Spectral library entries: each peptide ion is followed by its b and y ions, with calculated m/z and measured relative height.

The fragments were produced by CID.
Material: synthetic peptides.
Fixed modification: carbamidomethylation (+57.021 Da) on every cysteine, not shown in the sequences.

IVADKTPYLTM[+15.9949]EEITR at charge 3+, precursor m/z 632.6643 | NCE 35
pk 1001.567 3 b(9)
pk 895.419 4 y(7)
pk 891.951 5 y(15)²⁺
pk 888.483 2 b(8)
pk 842.417 100 y(14)²⁺
pk 810.913 2 b(14)²⁺
pk 806.898 4 y(13)²⁺
pk 794.371 4 y(6)
pk 754.371 2 b(13)²⁺
pk 749.385 2 y(12)²⁺
pk 647.336 5 y(5)
pk 518.293 3 y(4)
pk 504.755 2 y(8)²⁺
pk 501.287 2 b(9)²⁺
pk 448.213 6 y(7)²⁺
pk 444.745 3 b(8)²⁺
pk 397.689 1 y(6)²⁺
pk 389.251 3 y(3)
pk 276.167 2 y(2)
pk 213.160 6 b(2)

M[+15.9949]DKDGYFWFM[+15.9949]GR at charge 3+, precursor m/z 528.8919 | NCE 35
pk 1059.424 11 b(8)
pk 873.345 88 b(7)
pk 859.392 9 y(6)
pk 726.276 54 b(6)
pk 719.316 6 y(11)²⁺
pk 712.324 97 y(5)
pk 705.778 3 b(11)²⁺
pk 677.268 22 b(10)²⁺
pk 661.803 6 y(10)²⁺
pk 603.750 34 b(9)²⁺
pk 597.755 3 y(9)²⁺
pk 563.213 11 b(5)
pk 540.242 3 y(8)²⁺
pk 511.731 46 y(7)²⁺
pk 506.192 25 b(4)
pk 437.176 43 b(7)²⁺
pk 430.200 55 y(6)²⁺
pk 391.165 5 b(3)
pk 379.176 43 y(3)
pk 363.642 8 b(6)²⁺
pk 356.665 100 y(5)²⁺
pk 263.626 25 y(4)²⁺
pk 263.070 2 b(2)
pk 232.140 14 y(2)
pk 175.119 6 y(1)

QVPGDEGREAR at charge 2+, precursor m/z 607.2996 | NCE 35
pk 1039.480 6 b(10)
pk 986.465 24 y(9)
pk 968.443 45 b(9)
pk 839.401 2 b(8)
pk 717.364 60 y(6)
pk 683.299 3 b(7)
pk 626.278 3 b(6)
pk 588.321 37 y(5)
pk 543.270 17 y(10)²⁺
pk 531.300 4 y(4)
pk 520.244 2 b(10)²⁺
pk 497.235 14 b(5)
pk 493.736 100 y(9)²⁺
pk 484.725 15 b(9)²⁺
pk 445.210 2 y(8)²⁺
pk 416.699 1 y(7)²⁺
pk 382.208 1 b(4)
pk 375.199 4 y(3)
pk 359.186 70 y(6)²⁺
pk 294.664 9 y(5)²⁺
pk 246.156 44 y(2)
pk 228.134 8 b(2)
pk 175.119 2 y(1)

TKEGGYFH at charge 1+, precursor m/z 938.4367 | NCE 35
pk 837.389 3 y(7)
pk 783.367 100 b(7)
pk 709.294 27 y(6)
pk 636.299 30 b(6)
pk 580.251 27 y(5)
pk 523.230 3 y(4)
pk 473.235 1 b(5)
pk 466.208 2 y(3)
pk 359.193 2 b(3)
pk 303.145 3 y(2)

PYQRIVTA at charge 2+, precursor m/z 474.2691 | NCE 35
pk 858.483 3 b(7)
pk 850.478 16 y(7)
pk 757.436 85 b(6)
pk 687.415 61 y(6)
pk 658.367 24 b(5)
pk 559.356 12 y(5)
pk 545.283 9 b(4)
pk 429.745 100 b(7)²⁺
pk 425.743 1 y(7)²⁺
pk 403.255 1 y(4)
pk 389.182 6 b(3)
pk 379.221 59 b(6)²⁺
pk 329.687 19 b(5)²⁺
pk 290.171 3 y(3)
pk 273.145 3 b(4)²⁺
pk 261.123 19 b(2)
pk 191.103 37 y(2)

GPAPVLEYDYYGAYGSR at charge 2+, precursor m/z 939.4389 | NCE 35
pk 1723.796 2 y(15)
pk 1652.759 8 y(14)
pk 1559.705 2 b(14)
pk 1555.706 3 y(13)
pk 1456.638 24 y(12)
pk 1396.642 3 b(13)
pk 1343.554 32 y(11)
pk 1325.605 4 b(12)
pk 1268.583 6 b(11)
pk 1214.511 43 y(10)
pk 1105.520 4 b(10)
pk 1051.448 24 y(9)
pk 910.928 1 y(16)²⁺
pk 862.402 8 y(15)²⁺
pk 827.430 100 b(8)
pk 773.358 16 y(7)
pk 664.366 7 b(7)
pk 610.294 19 y(6)
pk 553.273 4 y(5)
pk 535.324 7 b(6)
pk 482.236 7 y(4)
pk 422.240 4 b(5)
pk 319.172 3 y(3)